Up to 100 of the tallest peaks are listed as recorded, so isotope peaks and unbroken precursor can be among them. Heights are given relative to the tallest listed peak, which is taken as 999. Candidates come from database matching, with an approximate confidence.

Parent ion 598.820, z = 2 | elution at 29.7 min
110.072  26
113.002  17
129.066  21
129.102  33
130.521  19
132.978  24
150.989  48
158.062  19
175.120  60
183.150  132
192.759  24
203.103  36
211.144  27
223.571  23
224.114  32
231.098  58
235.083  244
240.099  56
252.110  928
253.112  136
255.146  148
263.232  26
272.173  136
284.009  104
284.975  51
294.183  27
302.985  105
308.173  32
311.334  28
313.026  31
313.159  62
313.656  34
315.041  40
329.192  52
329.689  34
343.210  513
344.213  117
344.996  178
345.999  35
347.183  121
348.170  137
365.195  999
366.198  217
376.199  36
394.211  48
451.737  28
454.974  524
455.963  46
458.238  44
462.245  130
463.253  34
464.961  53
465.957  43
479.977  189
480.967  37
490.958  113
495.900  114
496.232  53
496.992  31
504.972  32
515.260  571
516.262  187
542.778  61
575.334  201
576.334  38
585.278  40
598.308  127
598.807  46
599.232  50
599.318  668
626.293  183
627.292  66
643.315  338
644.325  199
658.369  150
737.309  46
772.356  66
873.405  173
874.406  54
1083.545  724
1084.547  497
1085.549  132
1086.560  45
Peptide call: IPITEQGDAPR
Confidence: near certain, 99%
Also possible: none close
PTMs: none
Formula: C51H85N15O18
Calculated monoisotopic mass: 1195.6197 Da
Intensity explained: 39%
Backbone bonds with an ion: 10 of 10
Protein's organism: Homo sapiens
Measured neutral mass: 1195.625 Da
Order not fixed by the main ion series: none
Fragment assignments: 175.120 [y1] | 183.150 [a2] | 211.144 [b2] | 255.146 [y2-NH3] | 272.173 [y2] | 313.159 [y6-H2O 2+] | 343.210 [y3] | 344.213 [y3 13C] | 458.238 [y4] | 515.260 [y5] | 516.262 [y5 13C] | 626.293 [y6-NH3] | 627.292 [y6-NH3 13C] | 643.315 [y6] | 644.325 [y6 13C] | 772.356 [y7] | 873.405 [y8] | 874.406 [y8 13C] | 1083.545 [y10] | 1084.547 [y10 13C] | 1085.549 [y10 13C2] | 1086.560 [y10 13C3]

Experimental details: The sample originates from Homo sapiens. Precursors were fragmented using HCD.